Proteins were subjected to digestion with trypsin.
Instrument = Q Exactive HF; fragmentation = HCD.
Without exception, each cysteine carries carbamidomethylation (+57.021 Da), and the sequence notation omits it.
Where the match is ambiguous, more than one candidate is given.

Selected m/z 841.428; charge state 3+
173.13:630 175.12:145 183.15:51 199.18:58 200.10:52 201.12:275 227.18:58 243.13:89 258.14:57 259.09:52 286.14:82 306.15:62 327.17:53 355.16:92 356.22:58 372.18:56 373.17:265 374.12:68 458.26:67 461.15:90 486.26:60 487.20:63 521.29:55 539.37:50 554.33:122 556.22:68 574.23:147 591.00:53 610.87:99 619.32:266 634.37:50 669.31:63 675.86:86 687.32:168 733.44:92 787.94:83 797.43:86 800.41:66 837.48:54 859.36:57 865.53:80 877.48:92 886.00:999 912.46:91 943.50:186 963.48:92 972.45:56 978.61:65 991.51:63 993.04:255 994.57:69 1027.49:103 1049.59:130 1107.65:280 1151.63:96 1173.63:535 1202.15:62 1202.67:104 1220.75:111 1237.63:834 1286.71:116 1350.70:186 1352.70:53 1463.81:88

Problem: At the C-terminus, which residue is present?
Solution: Arginine (R).

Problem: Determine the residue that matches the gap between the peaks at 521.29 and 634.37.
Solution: That is a gap of 113.08, so it matches leucine or isoleucine (L/I) (residue mass 113.08).

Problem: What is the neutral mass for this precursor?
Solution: The calculation (m/z − 1.00728) × 3 returns 2521.262 Da.

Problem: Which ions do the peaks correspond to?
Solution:
* 1237.63 = y10
* 173.13 = a2
* 1173.63 = y10-CH4SO
* 201.12 = b2
* 619.32 = y10 2+
* 373.17 = b4
* 1350.70 = y11
* 175.12 = y1
* 1286.71 = y11-CH4SO
* 1027.49 = y8
* 733.44 = y6-CH4SO
* 963.48 = y8-CH4SO
* 355.16 = b4-H2O
* 912.46 = y7
* 461.15 = int(SDEE)
* 797.43 = y6
* 675.86 = y11 2+
* 286.14 = int(LGD)
* 374.12 = int(DEE)
* 458.26 = a5
* 487.20 = int(DEEL)
* 486.26 = b5
* 356.22 = int(ELL)
* 258.14 = b3
* 372.18 = int(EEL)
* 521.29 = y4
* 634.37 = y5

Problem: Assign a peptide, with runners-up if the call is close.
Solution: SLGDISDEELLLPIDDYLAM(ox)KR
P(correct): 0.99

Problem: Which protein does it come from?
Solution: Titin (A0A480SN35), residues 26861 to 26882; number of other genes with the same peptide: 18.

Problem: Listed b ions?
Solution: b2, b3, b4 and b5.

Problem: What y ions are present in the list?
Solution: y1, y4, y5, y6, y7, y8, y10 and y11.